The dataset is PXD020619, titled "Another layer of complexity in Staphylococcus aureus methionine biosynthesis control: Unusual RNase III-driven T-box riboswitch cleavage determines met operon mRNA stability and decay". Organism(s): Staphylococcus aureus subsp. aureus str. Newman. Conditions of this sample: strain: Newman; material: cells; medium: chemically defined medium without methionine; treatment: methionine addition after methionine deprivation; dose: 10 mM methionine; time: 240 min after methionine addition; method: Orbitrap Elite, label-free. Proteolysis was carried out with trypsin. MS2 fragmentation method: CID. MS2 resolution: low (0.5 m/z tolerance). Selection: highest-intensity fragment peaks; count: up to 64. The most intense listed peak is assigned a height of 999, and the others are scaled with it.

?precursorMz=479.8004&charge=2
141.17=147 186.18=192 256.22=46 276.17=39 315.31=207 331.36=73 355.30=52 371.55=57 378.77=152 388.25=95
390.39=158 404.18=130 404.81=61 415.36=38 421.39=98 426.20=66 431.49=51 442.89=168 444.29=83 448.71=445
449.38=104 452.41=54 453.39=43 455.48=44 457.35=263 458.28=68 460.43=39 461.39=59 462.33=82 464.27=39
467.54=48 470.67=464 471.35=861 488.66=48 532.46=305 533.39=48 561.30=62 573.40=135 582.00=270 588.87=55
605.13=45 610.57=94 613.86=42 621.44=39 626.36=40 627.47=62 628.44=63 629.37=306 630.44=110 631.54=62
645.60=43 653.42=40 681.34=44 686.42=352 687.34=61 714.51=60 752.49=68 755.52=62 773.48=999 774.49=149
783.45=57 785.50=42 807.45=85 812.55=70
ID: K[Carbamidomethyl]SIIELAK
Assignment confidence: tentative, 55%
Competing matches: [Carbamidomethyl]-KSIIELAK, doubtful, 35%
These differ only in where the modification sits.
Protein: Probable branched-chain-amino-acid aminotransferase (ilvE, P63512) | Organism: Staphylococcus aureus
Labelled peaks (first sequence):
y(7) 773.48
precursor-H2O²⁺ 470.67
y(6) 686.42
y(7)+i 774.49
y(5) 573.40
y(3) 331.36
b(7) 812.55
b(5) 628.44
y(7)-H2O 755.52
y(6)+i 687.34
b(2)-NH3 256.22
y(4) 460.43